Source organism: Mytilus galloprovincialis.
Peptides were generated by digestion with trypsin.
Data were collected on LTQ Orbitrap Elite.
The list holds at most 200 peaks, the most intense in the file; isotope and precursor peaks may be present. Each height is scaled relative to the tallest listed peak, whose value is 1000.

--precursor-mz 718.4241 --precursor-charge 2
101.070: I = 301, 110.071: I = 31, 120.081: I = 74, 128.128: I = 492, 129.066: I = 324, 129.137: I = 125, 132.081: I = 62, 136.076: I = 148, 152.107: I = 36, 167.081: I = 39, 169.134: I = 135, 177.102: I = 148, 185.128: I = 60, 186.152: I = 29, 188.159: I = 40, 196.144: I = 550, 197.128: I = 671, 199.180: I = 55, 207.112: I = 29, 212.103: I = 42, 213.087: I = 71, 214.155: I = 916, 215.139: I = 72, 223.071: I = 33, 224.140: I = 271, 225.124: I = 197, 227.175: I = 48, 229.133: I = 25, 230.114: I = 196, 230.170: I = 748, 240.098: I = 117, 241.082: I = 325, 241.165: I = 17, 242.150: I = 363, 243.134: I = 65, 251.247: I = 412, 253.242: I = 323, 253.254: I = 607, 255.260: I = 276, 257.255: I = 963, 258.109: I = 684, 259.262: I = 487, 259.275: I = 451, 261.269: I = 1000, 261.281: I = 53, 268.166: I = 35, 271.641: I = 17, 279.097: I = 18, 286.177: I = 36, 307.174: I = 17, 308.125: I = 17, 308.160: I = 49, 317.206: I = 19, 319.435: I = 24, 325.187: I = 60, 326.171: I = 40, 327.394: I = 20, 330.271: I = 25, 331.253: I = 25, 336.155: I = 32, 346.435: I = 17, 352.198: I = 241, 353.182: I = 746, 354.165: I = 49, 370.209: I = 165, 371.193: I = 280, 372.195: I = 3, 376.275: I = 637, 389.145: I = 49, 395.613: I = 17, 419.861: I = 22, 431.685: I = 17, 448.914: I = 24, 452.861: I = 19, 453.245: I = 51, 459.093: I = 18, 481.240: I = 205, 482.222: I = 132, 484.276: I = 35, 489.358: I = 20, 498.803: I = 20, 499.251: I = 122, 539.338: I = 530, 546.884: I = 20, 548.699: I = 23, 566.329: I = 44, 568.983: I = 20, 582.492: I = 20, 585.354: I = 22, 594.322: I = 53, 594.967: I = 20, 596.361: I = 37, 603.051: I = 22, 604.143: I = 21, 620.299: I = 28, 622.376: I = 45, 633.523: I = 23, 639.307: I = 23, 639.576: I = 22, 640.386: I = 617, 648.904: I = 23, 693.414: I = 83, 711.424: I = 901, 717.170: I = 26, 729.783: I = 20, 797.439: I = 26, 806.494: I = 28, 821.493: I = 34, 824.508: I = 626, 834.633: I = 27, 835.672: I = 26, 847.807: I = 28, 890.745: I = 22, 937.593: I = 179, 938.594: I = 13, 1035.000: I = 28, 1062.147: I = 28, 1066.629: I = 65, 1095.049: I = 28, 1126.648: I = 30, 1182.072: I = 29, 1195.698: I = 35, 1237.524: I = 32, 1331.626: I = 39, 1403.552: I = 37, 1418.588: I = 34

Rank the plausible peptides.
QIQEIIATYK(tmt)
Confidence in the match: very high

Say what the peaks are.
y1+	376.275
y2+	539.338
y3+	640.386
y4+	711.424
y5+	824.508
y6+	937.593
y7+	1066.629
b2+	242.150
b3+	370.209
b4+	499.251
y3-H2O+	622.376
y4-H2O+	693.414
y5-H2O+	806.494
b2-H2O+	224.140
b2-NH3+	225.124
b3-H2O+	352.198
b3-NH3+	353.182
b4-H2O+	481.240
b4-NH3+	482.222
b5-H2O+	594.322
a1+	101.070
a2+	214.155
int IA	185.128
int II-CO	199.180
int EI-CO	215.139
int II	227.175
int QE-CO	230.114
int QE-H2O	240.098
int EI	243.134
int QE	258.109
int IAT-H2O	268.166
int IAT	286.177
int ATY	336.155
int IQE	371.193
int IQEI	484.276
immonium Y	136.076
cleaved tag	230.170
reporter	128.128
reporter	129.137
int IQE iso1	372.195
y6+ iso1	938.594